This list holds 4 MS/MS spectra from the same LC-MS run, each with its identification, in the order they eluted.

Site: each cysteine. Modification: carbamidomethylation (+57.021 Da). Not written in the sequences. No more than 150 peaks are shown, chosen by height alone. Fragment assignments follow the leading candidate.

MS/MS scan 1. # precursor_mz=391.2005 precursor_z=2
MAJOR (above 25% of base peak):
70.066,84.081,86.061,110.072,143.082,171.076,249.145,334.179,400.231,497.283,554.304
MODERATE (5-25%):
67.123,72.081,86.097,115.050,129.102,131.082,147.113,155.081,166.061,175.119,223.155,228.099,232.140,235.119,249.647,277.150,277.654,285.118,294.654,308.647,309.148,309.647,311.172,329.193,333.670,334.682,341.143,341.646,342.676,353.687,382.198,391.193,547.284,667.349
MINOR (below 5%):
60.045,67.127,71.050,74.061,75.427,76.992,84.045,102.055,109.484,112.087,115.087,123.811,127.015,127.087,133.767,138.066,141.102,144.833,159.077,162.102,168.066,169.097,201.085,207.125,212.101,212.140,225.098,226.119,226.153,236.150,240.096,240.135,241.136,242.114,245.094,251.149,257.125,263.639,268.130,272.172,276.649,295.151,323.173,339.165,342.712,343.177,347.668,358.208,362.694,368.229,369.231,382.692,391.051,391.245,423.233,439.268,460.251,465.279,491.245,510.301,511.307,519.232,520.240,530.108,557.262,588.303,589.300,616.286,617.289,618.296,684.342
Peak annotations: y1 +R = 175.119, y2 +P = 272.172, y3 +Q = 400.231, y4 +P = 497.283, y4^2 = 249.145, y5 +G = 554.304, y5^2 = 277.654, b1 +[+42.0106]-Q = 171.076, b2 +G = 228.099, b3 +G = 285.118, a1 = 143.082, a3 = 257.125, parent-18^2 = 382.198, parent-17^2 = 382.692, GG internal = 115.050, GP-28 internal = 127.087, GP internal = 155.081, GGP internal = 212.101, PQ internal = 226.119, PQP internal = 323.173, immonium P = 70.066, immonium Q-17 = 84.045, immonium R-17 = 112.087, y4^2 isotope = 249.647
Assignment: [+42.0106]-QGGPQPR
Match probability: 99%
Further peaks fit a co-eluting peptide: KPAAAAAPGSAEK (3+, m/z 390.22): y1 = 147.113, b2 = 226.153, b4 = 368.229, b5 = 439.268, y5 = 491.245, b6 = 510.301

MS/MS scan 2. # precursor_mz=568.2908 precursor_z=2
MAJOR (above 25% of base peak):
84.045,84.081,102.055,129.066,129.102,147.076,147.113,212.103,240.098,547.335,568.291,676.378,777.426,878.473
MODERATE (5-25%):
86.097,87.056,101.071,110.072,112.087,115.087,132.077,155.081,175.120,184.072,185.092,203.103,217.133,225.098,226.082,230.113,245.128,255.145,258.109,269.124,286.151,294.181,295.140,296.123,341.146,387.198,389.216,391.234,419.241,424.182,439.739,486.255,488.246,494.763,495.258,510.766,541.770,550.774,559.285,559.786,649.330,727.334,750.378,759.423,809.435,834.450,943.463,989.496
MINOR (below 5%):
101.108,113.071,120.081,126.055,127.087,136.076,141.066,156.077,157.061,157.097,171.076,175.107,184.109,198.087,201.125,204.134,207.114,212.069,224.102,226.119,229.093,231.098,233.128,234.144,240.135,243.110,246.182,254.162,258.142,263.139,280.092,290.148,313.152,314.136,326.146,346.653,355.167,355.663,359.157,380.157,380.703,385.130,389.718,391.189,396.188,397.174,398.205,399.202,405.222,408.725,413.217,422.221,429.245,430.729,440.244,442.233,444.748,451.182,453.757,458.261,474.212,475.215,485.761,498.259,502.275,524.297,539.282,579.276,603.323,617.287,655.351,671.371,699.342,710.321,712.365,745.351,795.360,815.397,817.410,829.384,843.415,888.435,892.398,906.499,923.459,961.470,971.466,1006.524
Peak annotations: y1 +K = 147.113, y2 +F = 294.181, y3 +P = 391.234, y4 +R = 547.335, y5 +E = 676.378, y6 +T = 777.426, y6^2 = 389.216, y7 +T = 878.473, y7^2 = 439.739, y8 +Q = 1006.524, b2 +EQ = 258.109, b3 +T = 359.157, b6 +TER = 745.351, y1-18 = 129.102, y6-18 = 759.423, y6-17^2 = 380.703, y8-17 = 989.496, y8-18^2 = 494.763, y8-17^2 = 495.258, b2-18 = 240.098, b3-18 = 341.146, b6-18 = 727.334, b8-18 = 971.466, a1 = 102.055, a2 = 230.113, parent-18^2 = 559.285, parent^2 = 568.291, TT-28 internal = 175.107, TT-18 internal = 185.092, TT internal = 203.103, PF-28 internal = 217.133, TE internal = 231.098, PF internal = 245.128, RP internal = 254.162, ER internal = 286.151, TER internal = 387.198, TTER internal = 488.246, immonium E-18 = 84.045, immonium K-17 = 84.081, immonium Q = 101.071, immonium K = 101.108, immonium R-17 = 112.087, immonium F = 120.081, y6^2 isotope = 389.718, y7^2 isotope = 440.244, parent-18^2 isotope = 559.786
Assignment: EQTTERPFK
Match probability: 99%
Further peaks fit a co-eluting peptide: GGPGGPGPQGPAGK (2+, m/z 567.29): y2 = 204.134, b3 = 212.103, b4 = 269.124, b5 = 326.146, y5 = 429.245

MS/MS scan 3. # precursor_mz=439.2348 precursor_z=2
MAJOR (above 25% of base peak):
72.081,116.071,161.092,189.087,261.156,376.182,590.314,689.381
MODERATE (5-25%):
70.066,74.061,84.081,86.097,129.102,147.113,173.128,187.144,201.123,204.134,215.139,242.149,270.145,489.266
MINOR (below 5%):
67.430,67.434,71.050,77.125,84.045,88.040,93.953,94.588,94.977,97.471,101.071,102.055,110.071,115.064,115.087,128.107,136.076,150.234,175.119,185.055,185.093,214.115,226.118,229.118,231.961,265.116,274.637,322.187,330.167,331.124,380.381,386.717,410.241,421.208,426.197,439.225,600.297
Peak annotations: y1 +K = 147.113, y2 +G = 204.134, y3 +G = 261.156, y4 +D = 376.182, y5 +L = 489.266, y6 +T = 590.314, y7 +V = 689.381, b2 +ST = 189.087, y1-18 = 129.102, y8-18^2 = 386.717, b3-18 = 270.145, a2 = 161.092, TV-28 internal = 173.128, TL-28 internal = 187.144, TV internal = 201.123, TL internal = 215.139, LD internal = 229.118, TLD internal = 330.167, immonium V = 72.081, immonium T = 74.061, immonium K-17 = 84.081, immonium L/I = 86.097, immonium D = 88.040
Assignment: STVTLDGGK
Match probability: 99%

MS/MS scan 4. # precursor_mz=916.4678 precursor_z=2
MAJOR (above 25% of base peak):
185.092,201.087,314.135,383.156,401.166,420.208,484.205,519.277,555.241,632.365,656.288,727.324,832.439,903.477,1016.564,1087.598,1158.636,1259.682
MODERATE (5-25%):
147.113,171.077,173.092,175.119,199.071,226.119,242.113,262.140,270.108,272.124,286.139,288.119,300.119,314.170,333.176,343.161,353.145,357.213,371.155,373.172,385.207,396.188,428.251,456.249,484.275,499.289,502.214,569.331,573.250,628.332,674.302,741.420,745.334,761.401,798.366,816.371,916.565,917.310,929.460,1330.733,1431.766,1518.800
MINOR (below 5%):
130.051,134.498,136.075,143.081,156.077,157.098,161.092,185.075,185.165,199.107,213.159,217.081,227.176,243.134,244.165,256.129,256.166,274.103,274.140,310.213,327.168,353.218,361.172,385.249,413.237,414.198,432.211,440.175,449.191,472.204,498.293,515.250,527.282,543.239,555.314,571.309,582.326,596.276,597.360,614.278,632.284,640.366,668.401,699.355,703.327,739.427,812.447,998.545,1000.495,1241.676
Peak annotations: y1 +K = 147.113, y2 +D = 262.140, y3 +A = 333.176, y4 +S = 420.208, y5 +V = 519.277, y6 +L = 632.365, y7 +E = 761.401, y8 +A = 832.439, y9 +A = 903.477, y10 +I = 1016.564, y11 +A = 1087.598, y12 +A = 1158.636, y13 +T = 1259.682, y15 +TA = 1431.766, y16 +S = 1518.800, b2 +[+42.0106]-AA = 185.092, b3 +E = 314.135, b4 +S = 401.166, b5 +T = 502.214, b6 +A = 573.250, b7 +T = 674.302, b8 +A = 745.334, b9 +A = 816.371, b10 +I = 929.460, b11 +A = 1000.495, y10-18 = 998.545, y12-17^2 = 571.309, y13-18 = 1241.676, b4-18 = 383.156, b5-18 = 484.205, b6-18 = 555.241, b7-18 = 656.288, b8-18 = 727.324, b9-18 = 798.366, a2 = 157.098, a3 = 286.139, a4 = 373.172, AA internal = 143.081, TA internal = 173.092, LV-28 internal = 185.165, ES-18 internal = 199.071, AE internal = 201.087, LV internal = 213.159, ES internal = 217.081, EL internal = 243.134, TAT-18 internal = 256.129, AAI internal = 256.166, AES-18 internal = 270.108, AAE internal = 272.124, SAD internal = 274.103, TAT internal = 274.140, AES internal = 288.119, AEL internal = 314.170, TAAI internal = 357.213, STAT internal = 361.172, IAAE internal = 385.207, AELV internal = 413.237
Assignment: [+42.0106]-AAESTATAAIAAELVSADK
Match probability: 99%

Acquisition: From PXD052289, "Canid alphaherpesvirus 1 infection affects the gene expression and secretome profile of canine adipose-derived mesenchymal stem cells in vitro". This sample is of Canis lupus familiaris origin. Enzymatic digestion was performed using trypsin. Instrument for these spectra: Q Exactive Plus.